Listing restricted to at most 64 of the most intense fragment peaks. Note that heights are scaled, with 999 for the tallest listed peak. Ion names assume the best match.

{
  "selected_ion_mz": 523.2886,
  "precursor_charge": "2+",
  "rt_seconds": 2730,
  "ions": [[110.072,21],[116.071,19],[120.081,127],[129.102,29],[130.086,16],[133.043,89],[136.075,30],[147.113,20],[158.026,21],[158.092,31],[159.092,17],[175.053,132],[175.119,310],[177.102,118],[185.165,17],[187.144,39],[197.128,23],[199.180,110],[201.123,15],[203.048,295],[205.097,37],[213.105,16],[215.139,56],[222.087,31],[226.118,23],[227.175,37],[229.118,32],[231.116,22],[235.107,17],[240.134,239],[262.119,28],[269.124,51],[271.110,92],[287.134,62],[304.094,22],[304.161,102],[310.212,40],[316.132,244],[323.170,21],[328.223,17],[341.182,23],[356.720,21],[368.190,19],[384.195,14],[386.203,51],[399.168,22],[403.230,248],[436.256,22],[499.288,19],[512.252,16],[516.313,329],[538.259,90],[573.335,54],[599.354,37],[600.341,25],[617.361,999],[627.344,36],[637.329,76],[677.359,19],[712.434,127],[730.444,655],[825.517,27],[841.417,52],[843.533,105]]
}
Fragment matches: y1 = 175.119 | y2 = 304.161 | y3 = 403.230 | y4 = 516.313 | y5 = 617.361 | y6 = 730.444 | y7 = 843.533 | b1 = 203.048 | b2 = 316.132 | y1-NH3 = 158.092 | y2-NH3 = 287.134 | y3-NH3 = 386.203 | y4-NH3 = 499.288 | y5-H2O = 599.354 | y6-H2O = 712.434 | y6-H2O^2 = 356.720 | y7-H2O = 825.517 | b4-H2O = 512.252 | a1 = 175.053 | internal LT-CO = 187.144 | internal LT-H2O = 197.128 | internal IL-CO = 199.180 | internal VE-CO = 201.123 | internal LT = 215.139 | internal IL = 227.175 | internal VE = 229.118 | internal ILT-H2O = 310.212 | internal ILT = 328.223 | C(cam) immonium = 133.043
Sequence: [+42.0106]-C[+57.0215]ILTLVER
Match probability: 99%
Modifications: acetylation on the N-terminus and carbamidomethylation on C1
Molecular formula: C45H80N12O14S
Precursor mass error: -1.1 ppm
Share of listed intensity explained: 74%
Bond coverage: 7 of 7
Precursor neutral mass: 1044.563 Da
Order not fixed by the main ion series: none

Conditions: Sample species: Homo sapiens. Fragmentation mode: HCD.